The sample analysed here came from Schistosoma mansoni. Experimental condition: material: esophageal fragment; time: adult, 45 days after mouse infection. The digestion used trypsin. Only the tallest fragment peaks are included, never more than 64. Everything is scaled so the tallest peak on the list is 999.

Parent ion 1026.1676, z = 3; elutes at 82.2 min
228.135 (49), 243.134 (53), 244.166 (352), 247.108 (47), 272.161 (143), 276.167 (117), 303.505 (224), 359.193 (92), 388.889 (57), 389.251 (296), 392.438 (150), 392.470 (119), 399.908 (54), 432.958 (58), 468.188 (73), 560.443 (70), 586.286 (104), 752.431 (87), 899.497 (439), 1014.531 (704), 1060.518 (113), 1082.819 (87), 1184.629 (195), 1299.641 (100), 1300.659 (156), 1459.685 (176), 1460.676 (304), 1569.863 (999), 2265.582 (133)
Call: (+57.02)-TLSSSAQTNLEIDSLC(+57.02)DGIDFYTVITR [very weak, 35%]
Observed mass: 3075.481 Da
Fragment annotation:
228.135 49 int NL
243.134 53 int LE
244.166 352 a2
247.108 47 ?
272.161 143 b2
276.167 117 y2
303.505 224 ?
359.193 92 b3
388.889 57 ?
389.251 296 y3
392.438 150 ?
392.470 119 ?
399.908 54 ?
432.958 58 ?
468.188 73 ?
560.443 70 ?
586.286 104 b6-H2O
752.431 87 y6
899.497 439 y7
1014.531 704 y8
1060.518 113 b10
1082.819 87 ?
1184.629 195 y10
1299.641 100 y11
1300.659 156 ?
1459.685 176 y12
1460.676 304 y12 M+1
1569.863 999 ?
2265.582 133 ?